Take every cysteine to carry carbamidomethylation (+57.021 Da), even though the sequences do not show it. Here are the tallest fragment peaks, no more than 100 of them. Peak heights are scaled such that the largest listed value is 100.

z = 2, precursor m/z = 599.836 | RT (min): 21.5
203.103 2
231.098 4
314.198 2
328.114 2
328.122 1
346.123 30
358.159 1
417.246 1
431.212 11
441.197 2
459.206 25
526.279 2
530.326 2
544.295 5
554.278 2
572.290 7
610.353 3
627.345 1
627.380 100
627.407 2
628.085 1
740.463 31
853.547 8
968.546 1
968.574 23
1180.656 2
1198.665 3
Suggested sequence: TEDIIPLLER (very strong)
Mods: none
Chemical formula: C53H91N13O18
Calculated monoisotopic mass: 1197.6605 Da
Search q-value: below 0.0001
Protein: Peptidase M16 domain protein (Amuc_0576, B2UPD6)
Protein positions: 689-698
Protein's organism: Akkermansia muciniphila
Neutral mass: 1197.657 Da
Order not shown by the fragments: T1-E2, L8-R10
Marked peaks: 417.246 is y3, 530.326 is y4, 627.380 is y5, 740.463 is y6, 853.547 is y7, 968.574 is y8, 231.098 is b2, 346.123 is b3, 459.206 is b4, 572.290 is b5, 610.353 is y5-NH3, 328.114 is b3-H2O, 441.197 is b4-H2O, 554.278 is b5-H2O, 203.103 is a2, 431.212 is a4, 544.295 is a5, 1198.665 is precursor, 358.159 is internal EDI

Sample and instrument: Organism: Akkermansia muciniphila ATCC BAA-835. Sample details: strain: ATCC BAA-835; treatment: monoculture; medium: BHI base medium; material: cell pellet; time: 24 h. Proteins were cut into peptides with trypsin. Acquisition instrument: timsTOF Pro.